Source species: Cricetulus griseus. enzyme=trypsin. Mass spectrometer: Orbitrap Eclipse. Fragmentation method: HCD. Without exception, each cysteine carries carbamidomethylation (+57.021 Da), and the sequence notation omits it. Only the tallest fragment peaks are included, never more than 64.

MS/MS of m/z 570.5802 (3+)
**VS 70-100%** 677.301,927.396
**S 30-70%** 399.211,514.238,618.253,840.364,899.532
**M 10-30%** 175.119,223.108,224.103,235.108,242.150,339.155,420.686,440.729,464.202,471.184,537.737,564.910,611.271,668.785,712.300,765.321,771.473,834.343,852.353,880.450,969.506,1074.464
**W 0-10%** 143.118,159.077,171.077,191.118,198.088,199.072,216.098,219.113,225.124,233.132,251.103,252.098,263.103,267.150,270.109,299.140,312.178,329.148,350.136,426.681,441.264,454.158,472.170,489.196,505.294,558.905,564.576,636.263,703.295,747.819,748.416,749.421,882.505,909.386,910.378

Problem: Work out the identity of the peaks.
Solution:
927.396: y7
677.301: y5
514.238: y4
840.364: y6
618.253: b6-H2O
399.211: y3
1074.464: y8
471.184: b5-H2O
464.202: y7++
537.737: y8++
175.119: y1
712.300: y11++
852.353: b8-H2O
420.686: y6++
765.321: b7-H2O
235.108: int(FS)
611.271: y9++
668.785: y10++
339.155: y5++
564.910: parent-H2O+++ isotope
223.108: int(SY-CO)
312.178: y2
350.136: int(SDF)
636.263: b6
270.109: b3-NH3
199.072: b2-NH3
564.576: parent-H2O+++
263.103: int(DF)
747.819: y12++
909.386: y7-H2O
216.098: b2
159.077: int(SA)
472.170: b5-NH3
198.088: b2-H2O
703.295: y11-H2O++
251.103: int(SY)
489.196: b5
910.378: y7-NH3

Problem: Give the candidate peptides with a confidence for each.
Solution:
1) QSASDFFSYYDSHR | 99%

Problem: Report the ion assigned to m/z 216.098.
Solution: m/z 216.098 is b2: the first 2 residues (QS), charge 1+.

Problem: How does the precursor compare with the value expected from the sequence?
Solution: theoretical_mz=570.5779; error=+4.1 ppm.

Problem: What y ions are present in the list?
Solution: y1, y2, y3, y4, y5, y6, y7, y8, y9, y10, y11 and y12.

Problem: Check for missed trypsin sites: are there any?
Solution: No, none.